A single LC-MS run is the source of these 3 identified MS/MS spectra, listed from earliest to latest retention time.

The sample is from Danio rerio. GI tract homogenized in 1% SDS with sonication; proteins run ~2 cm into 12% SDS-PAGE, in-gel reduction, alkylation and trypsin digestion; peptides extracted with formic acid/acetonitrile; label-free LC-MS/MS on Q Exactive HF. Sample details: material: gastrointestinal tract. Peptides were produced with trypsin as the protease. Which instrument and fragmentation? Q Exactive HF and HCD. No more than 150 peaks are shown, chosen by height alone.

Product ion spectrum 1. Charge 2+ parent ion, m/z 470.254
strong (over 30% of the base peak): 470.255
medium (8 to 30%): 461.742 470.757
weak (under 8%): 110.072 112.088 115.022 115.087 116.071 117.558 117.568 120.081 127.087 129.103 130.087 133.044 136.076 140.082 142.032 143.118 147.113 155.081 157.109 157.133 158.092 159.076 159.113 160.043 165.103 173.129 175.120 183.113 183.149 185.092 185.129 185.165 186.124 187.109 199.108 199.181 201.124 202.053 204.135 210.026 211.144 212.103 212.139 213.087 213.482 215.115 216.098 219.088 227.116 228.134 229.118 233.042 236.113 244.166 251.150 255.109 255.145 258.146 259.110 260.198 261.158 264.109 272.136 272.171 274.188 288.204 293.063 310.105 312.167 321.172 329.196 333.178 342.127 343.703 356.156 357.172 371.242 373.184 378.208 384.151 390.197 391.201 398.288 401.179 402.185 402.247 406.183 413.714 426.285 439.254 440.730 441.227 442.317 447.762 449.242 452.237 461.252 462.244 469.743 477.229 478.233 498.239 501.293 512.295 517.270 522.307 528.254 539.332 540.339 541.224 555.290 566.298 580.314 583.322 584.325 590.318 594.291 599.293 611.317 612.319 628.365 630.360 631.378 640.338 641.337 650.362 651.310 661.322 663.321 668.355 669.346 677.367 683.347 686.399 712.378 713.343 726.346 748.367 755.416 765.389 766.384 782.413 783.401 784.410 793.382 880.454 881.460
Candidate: RDEPLGPR, probability 0.99
PTMs: none | Formula: C39H66N14O13 | Observed mass: 938.493 Da
Peak annotations:
| m/z | ion |
|---|---|
| 175.120 | y1 |
| 272.171 | y2 |
| 329.196 | y3 |
| 539.332 | y5 |
| 783.401 | y7 |
| 272.136 | b2 |
| 401.179 | b3 |
| 611.317 | b5 |
| 765.389 | b7 |
| 157.109 | y1-H2O |
| 158.092 | y1-NH3 |
| 255.145 | y2-NH3 |
| 312.167 | y3-NH3 |
| 522.307 | y5-NH3 |
| 650.362 | y6-H2O |
| 255.109 | b2-NH3 |
| 384.151 | b3-NH3 |
| 594.291 | b5-NH3 |
| 651.310 | b6-NH3 |
| 748.367 | b7-NH3 |
| 373.184 | a3 |
| 583.322 | a5 |
| 461.252 | precursor-H2O 2+ |
| 461.742 | precursor-NH3 2+ |
| 470.255 | precursor 2+ |
| 127.087 | internal GP-CO |
| 155.081 | internal GP |
| 183.149 | internal PL-CO |
| 211.144 | internal PL |
| 112.088 | imm(R-NH3) |
| 402.185 | b3 isotope |
| 462.244 | precursor-NH3 2+ isotope |
| 470.757 | precursor 2+ isotope |
| 540.339 | y5 isotope |
| 584.325 | a5 isotope |
| 612.319 | b5 isotope |
| 784.410 | y7 isotope |

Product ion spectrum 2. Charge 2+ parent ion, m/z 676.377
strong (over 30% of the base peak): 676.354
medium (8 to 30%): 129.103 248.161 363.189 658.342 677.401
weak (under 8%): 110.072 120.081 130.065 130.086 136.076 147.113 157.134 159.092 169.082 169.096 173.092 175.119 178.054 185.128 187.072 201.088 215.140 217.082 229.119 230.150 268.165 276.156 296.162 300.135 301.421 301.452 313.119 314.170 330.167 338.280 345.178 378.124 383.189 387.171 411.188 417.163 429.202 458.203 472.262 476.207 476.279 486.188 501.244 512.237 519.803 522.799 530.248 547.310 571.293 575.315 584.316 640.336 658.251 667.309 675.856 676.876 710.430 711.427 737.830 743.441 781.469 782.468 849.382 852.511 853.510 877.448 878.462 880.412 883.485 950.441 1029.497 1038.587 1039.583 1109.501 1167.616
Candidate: LAEWAAPRPVNK, probability 0.99
PTMs: none | Formula: C62H98N18O16 | Observed mass: 1350.739 Da
Peak annotations:
| m/z | ion |
|---|---|
| 147.113 | y1 |
| 710.430 | y6 |
| 781.469 | y7 |
| 852.511 | y8 |
| 1038.587 | y9 |
| 519.803 | y9 2+ |
| 1167.616 | y10 |
| 584.316 | y10 2+ |
| 185.128 | b2 |
| 314.170 | b3 |
| 571.293 | b5 |
| 129.103 | y1-H2O |
| 130.086 | y1-NH3 |
| 575.315 | y10-H2O 2+ |
| 296.162 | b3-H2O |
| 878.462 | b8-NH3 |
| 157.134 | a2 |
| 458.203 | internal AEWA |
| 159.092 | imm(W) |
| 711.427 | y6 isotope |
| 782.468 | y7 isotope |
| 853.510 | y8 isotope |
| 1039.583 | y9 isotope |

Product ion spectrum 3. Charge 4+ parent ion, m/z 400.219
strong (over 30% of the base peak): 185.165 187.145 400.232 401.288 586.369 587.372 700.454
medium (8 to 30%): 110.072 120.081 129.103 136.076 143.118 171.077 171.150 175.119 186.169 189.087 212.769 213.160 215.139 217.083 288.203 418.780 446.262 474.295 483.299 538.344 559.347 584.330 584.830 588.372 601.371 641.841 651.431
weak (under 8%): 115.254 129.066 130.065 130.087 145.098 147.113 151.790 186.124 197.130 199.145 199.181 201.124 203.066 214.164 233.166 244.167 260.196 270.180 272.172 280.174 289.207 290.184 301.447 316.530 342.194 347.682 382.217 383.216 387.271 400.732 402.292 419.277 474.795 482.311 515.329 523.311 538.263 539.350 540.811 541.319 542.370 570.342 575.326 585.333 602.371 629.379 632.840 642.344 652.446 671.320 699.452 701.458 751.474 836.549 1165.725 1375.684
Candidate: TLTDSDEGKLHILR, probability 0.99
PTMs: none | Formula: C68H116N20O24 | Observed mass: 1596.847 Da
Peak annotations:
| m/z | ion |
|---|---|
| 175.119 | y1 |
| 288.203 | y2 |
| 538.344 | y4 |
| 651.431 | y5 |
| 836.549 | y7 |
| 418.780 | y7 2+ |
| 483.299 | y8 2+ |
| 540.811 | y9 2+ |
| 584.330 | y10 2+ |
| 641.841 | y11 2+ |
| 215.139 | b2 |
| 474.295 | y8-H2O 2+ |
| 575.326 | y10-H2O 2+ |
| 632.840 | y11-H2O 2+ |
| 197.130 | b2-H2O |
| 187.145 | a2 |
| 110.072 | imm(H) |
| 289.207 | y2 isotope |
| 419.277 | y7 2+ isotope |
| 474.795 | y8-H2O 2+ isotope |
| 539.350 | y4 isotope |
| 584.830 | y10 2+ isotope |
| 585.333 | y10 2+ 2nd isotope |
| 642.344 | y11 2+ isotope |